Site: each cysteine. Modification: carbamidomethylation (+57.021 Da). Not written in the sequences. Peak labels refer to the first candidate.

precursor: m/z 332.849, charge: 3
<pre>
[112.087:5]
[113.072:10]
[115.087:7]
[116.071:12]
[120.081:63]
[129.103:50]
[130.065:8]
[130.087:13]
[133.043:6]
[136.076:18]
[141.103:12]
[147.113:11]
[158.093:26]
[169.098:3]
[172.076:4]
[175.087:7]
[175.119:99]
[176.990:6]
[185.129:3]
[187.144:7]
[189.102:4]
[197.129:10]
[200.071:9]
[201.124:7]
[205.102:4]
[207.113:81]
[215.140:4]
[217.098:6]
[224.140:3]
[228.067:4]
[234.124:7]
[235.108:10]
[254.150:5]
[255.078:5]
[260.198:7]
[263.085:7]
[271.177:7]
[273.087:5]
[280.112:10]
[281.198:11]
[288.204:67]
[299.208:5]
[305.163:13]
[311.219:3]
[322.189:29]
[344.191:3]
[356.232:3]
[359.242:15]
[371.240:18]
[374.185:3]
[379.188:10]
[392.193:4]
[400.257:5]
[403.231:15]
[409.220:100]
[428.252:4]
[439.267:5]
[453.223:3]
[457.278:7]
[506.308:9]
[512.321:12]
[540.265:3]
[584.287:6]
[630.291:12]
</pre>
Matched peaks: 175.119 y1 | 322.189 y2 | 409.220 y3 | 540.265 y4 | 299.208 b3 | 400.257 b4 | 457.278 b5 | 158.093 y1-NH3 | 305.163 y2-NH3 | 392.193 y3-NH3 | 169.098 b2-NH3 | 281.198 b3-H2O | 141.103 b3-H2O²⁺ | 439.267 b5-H2O | 187.144 internal-LT-CO | 197.129 internal-LT-H2O | 207.113 internal-SF-CO | 215.140 internal-LT | 217.098 internal-SF-H2O | 235.108 internal-SF | 112.087 Imm-R-NH3 | 120.081 Imm-F
Possible peptides:
- GKLTGMSFR (confident)
Mods: none
Molecular formula: C43H73N13O12S
Theoretical neutral mass: 995.5222 Da
Observed mass: 995.525 Da

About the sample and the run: Experimental condition: material: cell pellet. Digestion was done with trypsin. Instrument used: Q Exactive.